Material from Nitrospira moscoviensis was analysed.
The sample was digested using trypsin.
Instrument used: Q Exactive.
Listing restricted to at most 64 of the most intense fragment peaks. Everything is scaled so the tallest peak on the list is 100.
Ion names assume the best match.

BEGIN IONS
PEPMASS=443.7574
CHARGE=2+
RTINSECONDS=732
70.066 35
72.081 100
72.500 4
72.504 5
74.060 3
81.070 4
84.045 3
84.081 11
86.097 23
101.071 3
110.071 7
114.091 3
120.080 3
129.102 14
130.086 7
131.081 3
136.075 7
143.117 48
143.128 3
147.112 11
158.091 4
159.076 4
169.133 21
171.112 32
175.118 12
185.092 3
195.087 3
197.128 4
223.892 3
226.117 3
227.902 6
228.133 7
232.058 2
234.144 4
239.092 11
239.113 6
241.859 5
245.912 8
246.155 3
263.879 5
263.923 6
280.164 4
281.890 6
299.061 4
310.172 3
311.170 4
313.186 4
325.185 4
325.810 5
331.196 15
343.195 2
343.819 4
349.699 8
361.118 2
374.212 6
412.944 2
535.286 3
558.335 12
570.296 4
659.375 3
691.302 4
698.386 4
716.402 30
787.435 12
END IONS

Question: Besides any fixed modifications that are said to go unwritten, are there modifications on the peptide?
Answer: No.

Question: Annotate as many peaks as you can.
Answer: y1 (175.118) | y2 (246.155) | y3 (374.212) | y5 (558.335) | y6 (659.375) | y7 (716.402) | y8 (787.435) | b2 (171.112) | b3 (228.133) | y1-NH3 (158.091) | y7-H2O (698.386) | y7-H2O++ (349.699) | b4-H2O (311.170) | a2 (143.117) | int GT-CO (131.081) | int GT (159.076) | int LAQ (313.186) | int AGTL (343.195) | Imm-V (72.081) | Imm-T (74.060) | Imm-Q-NH3 (84.045) | Imm-L/I (86.097) | Imm-Q (101.071)

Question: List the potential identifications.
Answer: {"VAGTLAQAR": 0.99}

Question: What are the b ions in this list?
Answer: b2 and b3.